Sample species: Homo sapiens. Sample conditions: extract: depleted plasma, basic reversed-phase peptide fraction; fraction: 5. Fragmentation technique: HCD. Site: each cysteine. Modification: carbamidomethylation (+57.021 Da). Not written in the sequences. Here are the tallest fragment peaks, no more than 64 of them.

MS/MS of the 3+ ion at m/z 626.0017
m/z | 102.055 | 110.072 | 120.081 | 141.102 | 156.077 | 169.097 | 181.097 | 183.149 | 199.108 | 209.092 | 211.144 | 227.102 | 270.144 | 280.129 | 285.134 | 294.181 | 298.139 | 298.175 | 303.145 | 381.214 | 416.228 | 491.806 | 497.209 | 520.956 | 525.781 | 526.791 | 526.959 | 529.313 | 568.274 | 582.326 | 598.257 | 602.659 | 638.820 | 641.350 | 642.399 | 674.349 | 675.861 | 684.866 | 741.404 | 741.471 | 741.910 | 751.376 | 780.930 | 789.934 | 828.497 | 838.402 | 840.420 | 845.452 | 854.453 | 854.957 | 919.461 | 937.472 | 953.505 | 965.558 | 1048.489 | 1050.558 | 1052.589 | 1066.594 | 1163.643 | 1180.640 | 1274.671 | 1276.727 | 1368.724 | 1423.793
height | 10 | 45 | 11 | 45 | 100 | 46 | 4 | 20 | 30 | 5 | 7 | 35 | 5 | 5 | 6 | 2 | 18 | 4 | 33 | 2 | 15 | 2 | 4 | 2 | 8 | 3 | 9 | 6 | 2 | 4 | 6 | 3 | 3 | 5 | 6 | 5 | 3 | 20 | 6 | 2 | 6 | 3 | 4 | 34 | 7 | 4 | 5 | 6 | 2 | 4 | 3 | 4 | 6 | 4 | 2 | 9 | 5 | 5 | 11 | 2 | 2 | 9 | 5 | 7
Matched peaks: 156.077 y1 +H; 303.145 y2 +F; 416.228 y3 +L; 529.313 y4 +I; 642.399 y5 +L; 741.471 y6 +V; 828.497 y7 +S; 965.558 y8 +H; 1052.589 y9 +S; 526.791 y9(2+); 1180.640 y10 +Q; 641.350 y11(2+) +T; 1368.724 y12 +S; 684.866 y12(2+); 741.404 y13(2+) +I; 789.934 y14(2+) +P; 526.959 y14(3+); 854.453 y15(2+) +E; 169.097 b2 +AP; 298.139 b3 +E; 568.274 b11(2+); 674.349 b13(2+) +VL; 285.134 y2-18; 675.861 y12-18(2+); 780.930 y14-18(2+); 845.452 y15-18(2+); 280.129 b3-18; 141.102 a2; 270.144 a3; 183.149 PI-28 internal; 199.108 PE-28 internal; 209.092 PE-18 internal; 211.144 PI internal; 227.102 PE internal; 298.175 PIS internal; 102.055 imm E; 110.072 imm H; 120.081 imm F; 741.910 y13(2+) iso1; 854.957 y15(2+) iso1
Likeliest peptide: APEPISTQSHSVLILFH
Estimated confidence: secure, 99%
PTMs: none; Elemental formula: C86H134N22O25; Calculated mass: 1874.9890 Da; Error: -3.1 ppm; Matched intensity: 84%; From protein: Mannan-binding lectin serine protease 1 (MASP1, P48740); Measured neutral mass: 1874.983 Da; Residues the ladder does not order: A1-P2